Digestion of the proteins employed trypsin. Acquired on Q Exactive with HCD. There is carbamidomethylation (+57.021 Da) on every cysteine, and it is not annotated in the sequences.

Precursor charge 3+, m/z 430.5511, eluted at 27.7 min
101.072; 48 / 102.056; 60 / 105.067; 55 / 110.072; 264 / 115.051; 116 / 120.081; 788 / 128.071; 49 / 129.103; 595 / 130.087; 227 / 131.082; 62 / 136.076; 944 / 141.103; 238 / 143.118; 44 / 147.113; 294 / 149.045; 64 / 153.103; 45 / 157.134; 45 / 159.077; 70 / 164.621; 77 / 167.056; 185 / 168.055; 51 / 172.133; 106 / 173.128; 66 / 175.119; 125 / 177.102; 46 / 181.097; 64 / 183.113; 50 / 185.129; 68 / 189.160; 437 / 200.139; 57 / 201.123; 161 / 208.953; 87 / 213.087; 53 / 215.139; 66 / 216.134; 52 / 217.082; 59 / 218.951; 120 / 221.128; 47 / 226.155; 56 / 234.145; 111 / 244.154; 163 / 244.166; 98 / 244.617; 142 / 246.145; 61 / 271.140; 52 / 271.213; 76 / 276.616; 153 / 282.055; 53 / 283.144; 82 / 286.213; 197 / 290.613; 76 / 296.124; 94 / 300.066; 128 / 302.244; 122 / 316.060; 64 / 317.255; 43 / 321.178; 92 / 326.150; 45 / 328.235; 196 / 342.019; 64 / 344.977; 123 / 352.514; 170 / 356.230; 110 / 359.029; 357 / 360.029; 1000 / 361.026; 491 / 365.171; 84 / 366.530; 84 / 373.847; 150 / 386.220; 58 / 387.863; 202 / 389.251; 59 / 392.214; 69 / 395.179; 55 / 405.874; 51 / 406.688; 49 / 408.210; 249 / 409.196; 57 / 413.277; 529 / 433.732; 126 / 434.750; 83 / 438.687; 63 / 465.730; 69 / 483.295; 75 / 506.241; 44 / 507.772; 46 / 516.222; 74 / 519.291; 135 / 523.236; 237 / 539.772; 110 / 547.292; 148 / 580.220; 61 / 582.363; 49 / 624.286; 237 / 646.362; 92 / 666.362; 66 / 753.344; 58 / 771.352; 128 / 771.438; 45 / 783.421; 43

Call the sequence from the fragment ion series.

For the precursor at m/z 430.5511 in charge state 3+, the neutral mass is 1288.631 Da.

With water plus a proton (19.018) as the starting point, the y ladder from the C-terminus reads:
y1 147.113: +128.095 = K
y2 234.145: +87.032 = S
y3 321.178: +87.033 = S
y4 408.210: +87.032 = S
y5 523.236: +115.026 = D
y6 624.286: +101.050 = T
y7 771.352: +147.066 = F
Interval from the last y ion to the full peptide (MH+): 518.29 = a stretch of undetermined residues

In the b series, reading runs from the N-terminus and begins at a proton (1.007):
b(n) 356.230: +355.223 = a stretch of undetermined residues
b(n) 519.291: +163.061 = Y
b(n) 666.362: +147.071 = F

What the steps support is [355.223]YFTDSSSK; they leave the rest open.

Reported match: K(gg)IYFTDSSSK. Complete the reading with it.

- K(gg)I: calculated 355.222, observed 355.223
Peptide mass: 1288.630 Da (calculated).

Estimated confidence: near certain, 99%
Annotated peaks:
Imm-Y	136.076
Imm-F	120.081
y1-H2O	129.103
y1	147.113
y4	408.210
y5	523.236
y6	624.286
y1-NH3	130.087
a2	328.235
b3	519.291
y7	771.352
y2	234.145
b2	356.230
y3	321.178
b4	666.362
y7-H2O	753.344
y2-H2O	216.134